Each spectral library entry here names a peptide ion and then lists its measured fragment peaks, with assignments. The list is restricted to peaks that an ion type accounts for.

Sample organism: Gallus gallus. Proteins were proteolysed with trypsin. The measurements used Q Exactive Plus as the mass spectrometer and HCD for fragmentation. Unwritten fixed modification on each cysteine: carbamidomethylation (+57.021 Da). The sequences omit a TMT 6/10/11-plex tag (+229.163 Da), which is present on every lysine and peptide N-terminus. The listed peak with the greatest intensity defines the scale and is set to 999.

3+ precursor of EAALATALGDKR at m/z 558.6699
<peaks>
{112.087, 36} <imm(R-NH3)>,
{175.119, 140} <y1>,
{230.170, 273} <intact tag>,
{258.180, 35} <y2-NH3^2>,
{266.691, 999} <y2^2>,
{331.216, 65} <a1>,
{359.213, 118} <b1>,
{402.253, 32} <a2>,
{430.249, 102} <b2>,
{495.299, 52} <y7^2>,
{501.287, 262} <b3>,
{515.352, 52} <y2-NH3>,
{530.815, 40} <y8^2>,
{532.375, 185} <y2>,
{552.668, 70} <parent-H2O^3>,
{587.367, 36} <y9^2>,
{614.369, 240} <b4>,
{622.881, 63} <y10^2>,
{658.396, 186} <y11^2>,
{685.404, 198} <b5>,
{687.394, 139} <y4-NH3>,
{704.423, 52} <y4>,
{768.445, 67} <b6-H2O>,
{786.451, 125} <b6>,
{800.478, 50} <y5-NH3>,
{817.511, 45} <y5>,
{839.479, 58} <b7-H2O>,
{857.495, 105} <b7>,
{871.526, 39} <y6-NH3>,
{888.543, 64} <y6>,
{989.589, 81} <y7>,
{1060.623, 71} <y8>,
{1142.623, 163} <b10>
</peaks>
Confidence: confident, 99%